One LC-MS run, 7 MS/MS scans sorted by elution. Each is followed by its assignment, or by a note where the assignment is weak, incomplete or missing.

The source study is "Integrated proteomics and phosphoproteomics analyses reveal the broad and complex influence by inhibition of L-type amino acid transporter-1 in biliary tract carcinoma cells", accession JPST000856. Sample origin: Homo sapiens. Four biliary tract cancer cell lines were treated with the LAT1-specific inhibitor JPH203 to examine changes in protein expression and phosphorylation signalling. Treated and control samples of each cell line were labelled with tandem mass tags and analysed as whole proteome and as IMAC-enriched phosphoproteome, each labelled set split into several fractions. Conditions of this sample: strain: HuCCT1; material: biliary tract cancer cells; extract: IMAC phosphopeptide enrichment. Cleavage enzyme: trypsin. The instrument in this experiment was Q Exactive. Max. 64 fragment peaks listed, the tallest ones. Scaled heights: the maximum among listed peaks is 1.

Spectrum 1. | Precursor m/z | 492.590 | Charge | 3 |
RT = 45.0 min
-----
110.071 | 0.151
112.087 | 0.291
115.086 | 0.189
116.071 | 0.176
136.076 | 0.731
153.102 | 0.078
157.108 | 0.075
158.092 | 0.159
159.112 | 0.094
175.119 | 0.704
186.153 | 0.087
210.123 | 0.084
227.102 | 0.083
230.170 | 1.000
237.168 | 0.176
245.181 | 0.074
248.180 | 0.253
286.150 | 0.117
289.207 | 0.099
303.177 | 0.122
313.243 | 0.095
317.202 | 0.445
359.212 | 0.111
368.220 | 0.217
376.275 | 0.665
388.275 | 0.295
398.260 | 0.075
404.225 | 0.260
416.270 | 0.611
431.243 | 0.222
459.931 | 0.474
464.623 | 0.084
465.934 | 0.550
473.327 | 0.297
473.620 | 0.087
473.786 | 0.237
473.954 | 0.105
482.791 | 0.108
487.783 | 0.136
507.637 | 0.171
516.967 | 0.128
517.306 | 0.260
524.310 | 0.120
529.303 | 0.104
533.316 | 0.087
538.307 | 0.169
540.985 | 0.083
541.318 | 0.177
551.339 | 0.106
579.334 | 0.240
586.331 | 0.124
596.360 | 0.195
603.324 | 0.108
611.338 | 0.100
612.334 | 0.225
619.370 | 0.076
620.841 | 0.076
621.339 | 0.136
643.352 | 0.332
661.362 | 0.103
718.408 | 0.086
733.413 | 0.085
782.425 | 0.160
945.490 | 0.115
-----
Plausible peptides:
* (+229.16)-SVYRGS(+79.97)LTQR - 0.99
Molecular formula: C57[13C]4H104N18[15N]O21P
Cleavages seen: 8 of 9
Identified fragments:
-----
110.071 | 0.151 n/a
112.087 | 0.291 immonium R-NH3
115.086 | 0.189 n/a
116.071 | 0.176 n/a
136.076 | 0.731 immonium Y
153.102 | 0.078 n/a
157.108 | 0.075 y1-H2O
158.092 | 0.159 y1-NH3
159.112 | 0.094 n/a
175.119 | 0.704 y1
186.153 | 0.087 n/a
210.123 | 0.084 n/a
227.102 | 0.083 n/a
230.170 | 1.000 intact tag
237.168 | 0.176 n/a
245.181 | 0.074 n/a
248.180 | 0.253 n/a
286.150 | 0.117 y2-NH3
289.207 | 0.099 a1
303.177 | 0.122 y2
313.243 | 0.095 n/a
317.202 | 0.445 b1
359.212 | 0.111 b4-H2O++
368.220 | 0.217 b4++
376.275 | 0.665 n/a
388.275 | 0.295 a2
398.260 | 0.075 b2-H2O
404.225 | 0.260 y3
416.270 | 0.611 b2
431.243 | 0.222 b6-H3PO4++
459.931 | 0.474 p-H3PO4+++
464.623 | 0.084 n/a
465.934 | 0.550 n/a
473.327 | 0.297 n/a
473.620 | 0.087 n/a
473.786 | 0.237 n/a
473.954 | 0.105 n/a
482.791 | 0.108 n/a
487.783 | 0.136 b7-H3PO4++
507.637 | 0.171 n/a
516.967 | 0.128 n/a
517.306 | 0.260 y4
524.310 | 0.120 n/a
529.303 | 0.104 n/a
533.316 | 0.087 n/a
538.307 | 0.169 b8-H3PO4++
540.985 | 0.083 n/a
541.318 | 0.177 n/a
551.339 | 0.106 a3
579.334 | 0.240 b3
586.331 | 0.124 y5-H3PO4
596.360 | 0.195 n/a
603.324 | 0.108 n/a
611.338 | 0.100 n/a
612.334 | 0.225 n/a
619.370 | 0.076 n/a
620.841 | 0.076 n/a
621.339 | 0.136 n/a
643.352 | 0.332 y6-H3PO4
661.362 | 0.103 n/a
718.408 | 0.086 b4-NH3
733.413 | 0.085 n/a
782.425 | 0.160 n/a
945.490 | 0.115 n/a
-----

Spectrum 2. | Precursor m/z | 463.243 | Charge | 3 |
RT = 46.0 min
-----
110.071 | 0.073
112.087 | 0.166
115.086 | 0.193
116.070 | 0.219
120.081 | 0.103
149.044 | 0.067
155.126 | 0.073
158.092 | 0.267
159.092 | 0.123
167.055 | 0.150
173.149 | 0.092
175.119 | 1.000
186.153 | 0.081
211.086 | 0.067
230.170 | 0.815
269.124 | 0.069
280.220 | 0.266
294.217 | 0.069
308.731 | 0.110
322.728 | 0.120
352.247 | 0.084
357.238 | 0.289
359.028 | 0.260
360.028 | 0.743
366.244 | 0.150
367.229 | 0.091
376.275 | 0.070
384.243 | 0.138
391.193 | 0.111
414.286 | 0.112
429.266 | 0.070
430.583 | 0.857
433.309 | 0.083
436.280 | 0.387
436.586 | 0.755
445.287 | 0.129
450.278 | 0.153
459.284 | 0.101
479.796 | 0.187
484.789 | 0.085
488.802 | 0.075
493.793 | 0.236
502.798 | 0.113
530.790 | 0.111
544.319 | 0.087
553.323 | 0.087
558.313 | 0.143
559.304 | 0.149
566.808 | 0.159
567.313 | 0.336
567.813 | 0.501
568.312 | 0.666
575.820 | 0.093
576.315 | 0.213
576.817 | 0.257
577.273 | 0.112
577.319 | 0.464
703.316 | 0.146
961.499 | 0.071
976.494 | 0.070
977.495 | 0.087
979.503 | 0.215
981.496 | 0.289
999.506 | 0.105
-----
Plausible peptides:
* (+229.16)-K(+229.16)GS(+79.97)WSER - 0.99
Molecular formula: C52[13C]8H97N14[15N]2O19P
Cleavages seen: 5 of 6
Identified fragments:
-----
110.071 | 0.073 n/a
112.087 | 0.166 immonium R-NH3
115.086 | 0.193 n/a
116.070 | 0.219 n/a
120.081 | 0.103 n/a
149.044 | 0.067 n/a
155.126 | 0.073 n/a
158.092 | 0.267 y1-NH3
159.092 | 0.123 immonium W
167.055 | 0.150 n/a
173.149 | 0.092 n/a
175.119 | 1.000 y1
186.153 | 0.081 n/a
211.086 | 0.067 n/a
230.170 | 0.815 intact tag
269.124 | 0.069 n/a
280.220 | 0.266 n/a
294.217 | 0.069 b1++
308.731 | 0.110 n/a
322.728 | 0.120 b2++
352.247 | 0.084 n/a
357.238 | 0.289 b3-H3PO4++
359.028 | 0.260 n/a
360.028 | 0.743 n/a
366.244 | 0.150 n/a
367.229 | 0.091 n/a
376.275 | 0.070 n/a
384.243 | 0.138 n/a
391.193 | 0.111 y3
414.286 | 0.112 n/a
429.266 | 0.070 n/a
430.583 | 0.857 p-H3PO4+++
433.309 | 0.083 n/a
436.280 | 0.387 n/a
436.586 | 0.755 n/a
445.287 | 0.129 n/a
450.278 | 0.153 b4-H3PO4++
459.284 | 0.101 n/a
479.796 | 0.187 n/a
484.789 | 0.085 n/a
488.802 | 0.075 n/a
493.793 | 0.236 b5-H3PO4++
502.798 | 0.113 n/a
530.790 | 0.111 n/a
544.319 | 0.087 n/a
553.323 | 0.087 n/a
558.313 | 0.143 b6-H3PO4++
559.304 | 0.149 n/a
566.808 | 0.159 n/a
567.313 | 0.336 n/a
567.813 | 0.501 n/a
568.312 | 0.666 n/a
575.820 | 0.093 n/a
576.315 | 0.213 n/a
576.817 | 0.257 n/a
577.273 | 0.112 y4
577.319 | 0.464 n/a
703.316 | 0.146 y6-H3PO4
961.499 | 0.071 n/a
976.494 | 0.070 n/a
977.495 | 0.087 n/a
979.503 | 0.215 n/a
981.496 | 0.289 n/a
999.506 | 0.105 n/a
-----

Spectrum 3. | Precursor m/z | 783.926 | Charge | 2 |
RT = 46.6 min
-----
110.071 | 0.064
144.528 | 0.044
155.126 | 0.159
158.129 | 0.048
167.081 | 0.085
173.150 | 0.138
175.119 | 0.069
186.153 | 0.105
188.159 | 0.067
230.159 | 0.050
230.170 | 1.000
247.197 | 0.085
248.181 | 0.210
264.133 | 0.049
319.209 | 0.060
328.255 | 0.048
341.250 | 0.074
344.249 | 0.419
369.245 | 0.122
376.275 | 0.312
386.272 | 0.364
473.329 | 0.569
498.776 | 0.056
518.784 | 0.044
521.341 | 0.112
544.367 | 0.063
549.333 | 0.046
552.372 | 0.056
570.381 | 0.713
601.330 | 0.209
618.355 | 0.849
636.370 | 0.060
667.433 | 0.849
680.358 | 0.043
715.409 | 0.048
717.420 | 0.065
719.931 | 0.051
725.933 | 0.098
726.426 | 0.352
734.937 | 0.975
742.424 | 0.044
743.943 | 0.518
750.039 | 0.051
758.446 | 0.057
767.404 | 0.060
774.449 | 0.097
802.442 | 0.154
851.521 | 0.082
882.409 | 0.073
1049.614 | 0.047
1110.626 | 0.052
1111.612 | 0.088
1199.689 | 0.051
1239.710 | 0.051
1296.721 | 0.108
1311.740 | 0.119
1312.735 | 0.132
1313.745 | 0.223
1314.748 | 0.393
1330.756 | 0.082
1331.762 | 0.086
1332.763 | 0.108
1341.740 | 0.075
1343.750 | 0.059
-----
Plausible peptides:
* (+229.16)-RYS(+79.97)PSPPPK(+229.16) - 0.60
* (+229.16)-RYSPS(+79.97)PPPK(+229.16) - 0.35
Identified fragments (first sequence):
-----
110.071 | 0.064 n/a
144.528 | 0.044 n/a
155.126 | 0.159 n/a
158.129 | 0.048 n/a
167.081 | 0.085 n/a
173.150 | 0.138 n/a
175.119 | 0.069 n/a
186.153 | 0.105 n/a
188.159 | 0.067 n/a
230.159 | 0.050 n/a
230.170 | 1.000 intact tag
247.197 | 0.085 n/a
248.181 | 0.210 n/a
264.133 | 0.049 n/a
319.209 | 0.060 n/a
328.255 | 0.048 n/a
341.250 | 0.074 n/a
344.249 | 0.419 n/a
369.245 | 0.122 n/a
376.275 | 0.312 y1
386.272 | 0.364 b1
473.329 | 0.569 y2
498.776 | 0.056 b7-H3PO4++
518.784 | 0.044 n/a
521.341 | 0.112 a2
544.367 | 0.063 n/a
549.333 | 0.046 b2
552.372 | 0.056 y3-H2O
570.381 | 0.713 y3
601.330 | 0.209 n/a
618.355 | 0.849 b3-H3PO4
636.370 | 0.060 n/a
667.433 | 0.849 y4
680.358 | 0.043 n/a
715.409 | 0.048 b4-H3PO4
717.420 | 0.065 n/a
719.931 | 0.051 n/a
725.933 | 0.098 n/a
726.426 | 0.352 n/a
734.937 | 0.975 p-H3PO4++
742.424 | 0.044 n/a
743.943 | 0.518 n/a
750.039 | 0.051 n/a
758.446 | 0.057 n/a
767.404 | 0.060 n/a
774.449 | 0.097 n/a
802.442 | 0.154 b5-H3PO4
851.521 | 0.082 y6
882.409 | 0.073 b5-H2O
1049.614 | 0.047 n/a
1110.626 | 0.052 n/a
1111.612 | 0.088 n/a
1199.689 | 0.051 n/a
1239.710 | 0.051 n/a
1296.721 | 0.108 n/a
1311.740 | 0.119 n/a
1312.735 | 0.132 n/a
1313.745 | 0.223 n/a
1314.748 | 0.393 n/a
1330.756 | 0.082 n/a
1331.762 | 0.086 n/a
1332.763 | 0.108 n/a
1341.740 | 0.075 n/a
1343.750 | 0.059 n/a
-----

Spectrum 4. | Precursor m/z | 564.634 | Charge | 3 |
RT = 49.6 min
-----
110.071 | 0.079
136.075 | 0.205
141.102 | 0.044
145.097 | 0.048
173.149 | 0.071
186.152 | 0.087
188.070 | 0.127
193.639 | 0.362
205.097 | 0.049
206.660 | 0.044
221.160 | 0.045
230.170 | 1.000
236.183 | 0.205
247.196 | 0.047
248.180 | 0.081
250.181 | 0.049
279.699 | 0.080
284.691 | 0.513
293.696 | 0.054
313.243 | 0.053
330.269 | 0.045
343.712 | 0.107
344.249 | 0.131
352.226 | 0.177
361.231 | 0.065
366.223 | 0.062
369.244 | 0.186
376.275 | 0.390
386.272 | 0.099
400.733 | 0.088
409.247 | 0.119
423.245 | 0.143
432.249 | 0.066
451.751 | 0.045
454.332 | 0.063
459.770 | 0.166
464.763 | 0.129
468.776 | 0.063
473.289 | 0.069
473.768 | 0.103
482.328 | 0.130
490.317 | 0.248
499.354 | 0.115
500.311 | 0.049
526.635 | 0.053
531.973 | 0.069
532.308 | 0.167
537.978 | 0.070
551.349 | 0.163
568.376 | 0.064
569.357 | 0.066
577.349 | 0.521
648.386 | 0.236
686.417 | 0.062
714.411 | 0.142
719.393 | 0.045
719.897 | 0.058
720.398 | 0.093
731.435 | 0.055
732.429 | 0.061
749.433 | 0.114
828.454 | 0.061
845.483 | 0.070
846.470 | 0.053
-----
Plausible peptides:
* (+229.16)-RLS(+79.97)YNTASNK(+229.16) - 0.99
Molecular formula: C64[13C]8H121N18[15N]2O24P
Cleavages seen: 7 of 9
Identified fragments:
-----
110.071 | 0.079 n/a
136.075 | 0.205 immonium Y
141.102 | 0.044 n/a
145.097 | 0.048 n/a
173.149 | 0.071 n/a
186.152 | 0.087 n/a
188.070 | 0.127 n/a
193.639 | 0.362 b1++
205.097 | 0.049 n/a
206.660 | 0.044 n/a
221.160 | 0.045 n/a
230.170 | 1.000 intact tag
236.183 | 0.205 n/a
247.196 | 0.047 n/a
248.180 | 0.081 n/a
250.181 | 0.049 b2++
279.699 | 0.080 n/a
284.691 | 0.513 b3-H3PO4++
293.696 | 0.054 n/a
313.243 | 0.053 n/a
330.269 | 0.045 n/a
343.712 | 0.107 n/a
344.249 | 0.131 n/a
352.226 | 0.177 n/a
361.231 | 0.065 n/a
366.223 | 0.062 b4-H3PO4++
369.244 | 0.186 n/a
376.275 | 0.390 y1
386.272 | 0.099 b1
400.733 | 0.088 n/a
409.247 | 0.119 n/a
423.245 | 0.143 b5-H3PO4++
432.249 | 0.066 n/a
451.751 | 0.045 n/a
454.332 | 0.063 n/a
459.770 | 0.166 n/a
464.763 | 0.129 n/a
468.776 | 0.063 n/a
473.289 | 0.069 y2-NH3
473.768 | 0.103 b6-H3PO4++
482.328 | 0.130 b2-NH3
490.317 | 0.248 y2
499.354 | 0.115 b2
500.311 | 0.049 n/a
526.635 | 0.053 n/a
531.973 | 0.069 p-H3PO4+++
532.308 | 0.167 n/a
537.978 | 0.070 n/a
551.349 | 0.163 n/a
568.376 | 0.064 b3-H3PO4
569.357 | 0.066 n/a
577.349 | 0.521 y3
648.386 | 0.236 y4
686.417 | 0.062 n/a
714.411 | 0.142 n/a
719.393 | 0.045 n/a
719.897 | 0.058 n/a
720.398 | 0.093 n/a
731.435 | 0.055 b4-H3PO4
732.429 | 0.061 n/a
749.433 | 0.114 y5
828.454 | 0.061 n/a
845.483 | 0.070 b5-H3PO4
846.470 | 0.053 n/a
-----

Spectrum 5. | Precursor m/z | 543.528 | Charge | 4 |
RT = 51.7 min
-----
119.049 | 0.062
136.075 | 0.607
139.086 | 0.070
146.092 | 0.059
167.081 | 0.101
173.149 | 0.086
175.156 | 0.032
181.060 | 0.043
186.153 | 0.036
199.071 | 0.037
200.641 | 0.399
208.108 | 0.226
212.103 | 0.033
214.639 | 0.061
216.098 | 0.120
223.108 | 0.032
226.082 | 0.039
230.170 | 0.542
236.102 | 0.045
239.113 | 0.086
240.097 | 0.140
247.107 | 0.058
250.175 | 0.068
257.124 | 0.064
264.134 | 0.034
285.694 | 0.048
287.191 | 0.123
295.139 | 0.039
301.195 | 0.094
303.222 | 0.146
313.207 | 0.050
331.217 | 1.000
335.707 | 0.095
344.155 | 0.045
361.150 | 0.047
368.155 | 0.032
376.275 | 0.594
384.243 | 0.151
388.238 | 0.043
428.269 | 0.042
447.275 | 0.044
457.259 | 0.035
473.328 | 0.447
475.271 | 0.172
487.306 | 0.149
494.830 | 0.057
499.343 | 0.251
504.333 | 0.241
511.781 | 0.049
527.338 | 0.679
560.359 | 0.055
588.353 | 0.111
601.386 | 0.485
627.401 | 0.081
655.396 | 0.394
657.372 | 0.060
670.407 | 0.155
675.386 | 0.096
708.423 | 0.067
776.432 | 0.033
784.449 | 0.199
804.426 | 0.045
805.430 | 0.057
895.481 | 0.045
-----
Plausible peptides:
* (+229.16)-TPVQYSQQQNS(+79.97)PQK(+229.16) - 0.99
Molecular formula: C85[13C]8H150N23[15N]2O32P
Cleavages seen: 7 of 13
Identified fragments:
-----
119.049 | 0.062 n/a
136.075 | 0.607 immonium Y
139.086 | 0.070 n/a
146.092 | 0.059 n/a
167.081 | 0.101 n/a
173.149 | 0.086 n/a
175.156 | 0.032 n/a
181.060 | 0.043 n/a
186.153 | 0.036 n/a
199.071 | 0.037 n/a
200.641 | 0.399 n/a
208.108 | 0.226 n/a
212.103 | 0.033 n/a
214.639 | 0.061 n/a
216.098 | 0.120 internal SQ
223.108 | 0.032 n/a
226.082 | 0.039 n/a
230.170 | 0.542 intact tag
236.102 | 0.045 n/a
239.113 | 0.086 n/a
240.097 | 0.140 n/a
247.107 | 0.058 n/a
250.175 | 0.068 n/a
257.124 | 0.064 internal QQ
264.134 | 0.034 n/a
285.694 | 0.048 n/a
287.191 | 0.123 n/a
295.139 | 0.039 n/a
301.195 | 0.094 y3++
303.222 | 0.146 a1
313.207 | 0.050 n/a
331.217 | 1.000 b1
335.707 | 0.095 y4-H3PO4++
344.155 | 0.045 internal SQQ
361.150 | 0.047 n/a
368.155 | 0.032 n/a
376.275 | 0.594 y1
384.243 | 0.151 n/a
388.238 | 0.043 n/a
428.269 | 0.042 b2
447.275 | 0.044 n/a
457.259 | 0.035 n/a
473.328 | 0.447 n/a
475.271 | 0.172 n/a
487.306 | 0.149 y2-NH3
494.830 | 0.057 n/a
499.343 | 0.251 a3
504.333 | 0.241 y2
511.781 | 0.049 n/a
527.338 | 0.679 b3
560.359 | 0.055 n/a
588.353 | 0.111 n/a
601.386 | 0.485 y3
627.401 | 0.081 a4
655.396 | 0.394 b4
657.372 | 0.060 n/a
670.407 | 0.155 y4-H3PO4
675.386 | 0.096 n/a
708.423 | 0.067 n/a
776.432 | 0.033 n/a
784.449 | 0.199 y5-H3PO4
804.426 | 0.045 n/a
805.430 | 0.057 n/a
895.481 | 0.045 n/a
-----

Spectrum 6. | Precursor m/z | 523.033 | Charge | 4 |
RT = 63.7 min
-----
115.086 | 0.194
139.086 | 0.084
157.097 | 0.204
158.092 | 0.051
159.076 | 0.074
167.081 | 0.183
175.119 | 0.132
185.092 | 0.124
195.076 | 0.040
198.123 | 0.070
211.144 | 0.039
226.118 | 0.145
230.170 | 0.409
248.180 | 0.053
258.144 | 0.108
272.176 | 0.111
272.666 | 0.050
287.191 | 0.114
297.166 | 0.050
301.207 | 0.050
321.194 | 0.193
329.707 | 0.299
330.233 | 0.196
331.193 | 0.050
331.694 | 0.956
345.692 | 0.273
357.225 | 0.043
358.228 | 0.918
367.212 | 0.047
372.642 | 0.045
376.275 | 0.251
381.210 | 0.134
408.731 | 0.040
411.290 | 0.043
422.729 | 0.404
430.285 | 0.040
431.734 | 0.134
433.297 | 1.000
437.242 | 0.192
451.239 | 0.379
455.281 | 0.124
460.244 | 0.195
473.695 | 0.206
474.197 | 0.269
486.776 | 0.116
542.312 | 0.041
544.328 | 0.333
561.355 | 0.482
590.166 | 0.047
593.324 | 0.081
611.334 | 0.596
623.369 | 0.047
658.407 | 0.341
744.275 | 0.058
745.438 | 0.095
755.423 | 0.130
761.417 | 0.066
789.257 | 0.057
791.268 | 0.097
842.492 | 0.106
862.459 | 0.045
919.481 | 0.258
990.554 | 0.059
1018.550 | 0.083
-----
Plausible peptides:
* (+229.16)-GAPSS(+79.97)PATGVLPSPQGK(+229.16) - 0.95
Molecular formula: C83[13C]8H152N21[15N]2O30P
Cleavages seen: 10 of 16
Identified fragments:
-----
115.086 | 0.194 n/a
139.086 | 0.084 n/a
157.097 | 0.204 internal GV
158.092 | 0.051 n/a
159.076 | 0.074 internal TG
167.081 | 0.183 internal PS-H2O
175.119 | 0.132 n/a
185.092 | 0.124 internal PS
195.076 | 0.040 n/a
198.123 | 0.070 internal PQ-CO
211.144 | 0.039 internal LP
226.118 | 0.145 internal PQ
230.170 | 0.409 intact tag
248.180 | 0.053 n/a
258.144 | 0.108 internal TGV
272.176 | 0.111 n/a
272.666 | 0.050 y3-NH3++
287.191 | 0.114 b1
297.166 | 0.050 n/a
301.207 | 0.050 n/a
321.194 | 0.193 y4-NH3++
329.707 | 0.299 y4++
330.233 | 0.196 a2
331.193 | 0.050 n/a
331.694 | 0.956 n/a
345.692 | 0.273 n/a
357.225 | 0.043 n/a
358.228 | 0.918 b2
367.212 | 0.047 n/a
372.642 | 0.045 n/a
376.275 | 0.251 y1
381.210 | 0.134 n/a
408.731 | 0.040 n/a
411.290 | 0.043 n/a
422.729 | 0.404 n/a
430.285 | 0.040 n/a
431.734 | 0.134 n/a
433.297 | 1.000 y2
437.242 | 0.192 n/a
451.239 | 0.379 n/a
455.281 | 0.124 b3
460.244 | 0.195 n/a
473.695 | 0.206 n/a
474.197 | 0.269 n/a
486.776 | 0.116 n/a
542.312 | 0.041 b4
544.328 | 0.333 y3-NH3
561.355 | 0.482 y3
590.166 | 0.047 n/a
593.324 | 0.081 n/a
611.334 | 0.596 b5-H3PO4
623.369 | 0.047 n/a
658.407 | 0.341 y4
744.275 | 0.058 n/a
745.438 | 0.095 y5
755.423 | 0.130 n/a
761.417 | 0.066 n/a
789.257 | 0.057 n/a
791.268 | 0.097 n/a
842.492 | 0.106 y6
862.459 | 0.045 n/a
919.481 | 0.258 n/a
990.554 | 0.059 n/a
1018.550 | 0.083 n/a
-----

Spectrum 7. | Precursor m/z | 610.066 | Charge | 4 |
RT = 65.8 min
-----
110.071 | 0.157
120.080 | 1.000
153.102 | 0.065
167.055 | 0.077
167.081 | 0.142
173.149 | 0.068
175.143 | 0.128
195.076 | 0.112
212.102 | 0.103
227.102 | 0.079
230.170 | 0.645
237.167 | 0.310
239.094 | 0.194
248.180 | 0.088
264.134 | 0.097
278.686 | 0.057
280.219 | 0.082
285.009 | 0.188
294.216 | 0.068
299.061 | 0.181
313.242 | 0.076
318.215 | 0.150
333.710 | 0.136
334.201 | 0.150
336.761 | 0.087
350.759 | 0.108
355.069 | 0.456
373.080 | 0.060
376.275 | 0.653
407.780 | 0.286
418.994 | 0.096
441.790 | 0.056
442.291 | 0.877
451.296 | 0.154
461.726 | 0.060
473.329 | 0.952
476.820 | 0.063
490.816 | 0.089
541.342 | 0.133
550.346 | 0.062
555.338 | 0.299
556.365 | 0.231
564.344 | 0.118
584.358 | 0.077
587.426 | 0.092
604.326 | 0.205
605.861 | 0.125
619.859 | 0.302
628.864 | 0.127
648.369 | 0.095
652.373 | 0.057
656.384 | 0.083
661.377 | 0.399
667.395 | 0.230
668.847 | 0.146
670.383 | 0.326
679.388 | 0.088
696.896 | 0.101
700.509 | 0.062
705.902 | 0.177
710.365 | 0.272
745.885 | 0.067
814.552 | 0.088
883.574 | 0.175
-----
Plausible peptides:
* (+229.16)-K(+229.16)LNS(+79.97)PEETAFQT(+79.97)PK(+229.16) - 0.99
Molecular formula: C94[13C]12H174N21[15N]3O36P2
Cleavages seen: 7 of 13
Identified fragments:
-----
110.071 | 0.157 n/a
120.080 | 1.000 immonium F
153.102 | 0.065 n/a
167.055 | 0.077 n/a
167.081 | 0.142 n/a
173.149 | 0.068 n/a
175.143 | 0.128 n/a
195.076 | 0.112 n/a
212.102 | 0.103 n/a
227.102 | 0.079 internal PE
230.170 | 0.645 intact tag
237.167 | 0.310 y2++
239.094 | 0.194 n/a
248.180 | 0.088 n/a
264.134 | 0.097 n/a
278.686 | 0.057 y3-H3PO4++
280.219 | 0.082 n/a
285.009 | 0.188 n/a
294.216 | 0.068 b1++
299.061 | 0.181 n/a
313.242 | 0.076 n/a
318.215 | 0.150 n/a
333.710 | 0.136 n/a
334.201 | 0.150 n/a
336.761 | 0.087 n/a
350.759 | 0.108 b2++
355.069 | 0.456 n/a
373.080 | 0.060 n/a
376.275 | 0.653 y1
407.780 | 0.286 b3++
418.994 | 0.096 n/a
441.790 | 0.056 n/a
442.291 | 0.877 b4-H3PO4++
451.296 | 0.154 n/a
461.726 | 0.060 n/a
473.329 | 0.952 y2
476.820 | 0.063 n/a
490.816 | 0.089 b5-H3PO4++
541.342 | 0.133 n/a
550.346 | 0.062 n/a
555.338 | 0.299 b6-H3PO4++
556.365 | 0.231 y3-H3PO4
564.344 | 0.118 n/a
584.358 | 0.077 n/a
587.426 | 0.092 b1
604.326 | 0.205 b6++
605.861 | 0.125 n/a
619.859 | 0.302 b7-H3PO4++
628.864 | 0.127 n/a
648.369 | 0.095 n/a
652.373 | 0.057 n/a
656.384 | 0.083 n/a
661.377 | 0.399 n/a
667.395 | 0.230 n/a
668.847 | 0.146 b7++
670.383 | 0.326 b8-H3PO4++
679.388 | 0.088 n/a
696.896 | 0.101 n/a
700.509 | 0.062 b2
705.902 | 0.177 b9-H3PO4++
710.365 | 0.272 b8-H2O++
745.885 | 0.067 b9-H2O++
814.552 | 0.088 b3
883.574 | 0.175 b4-H3PO4
-----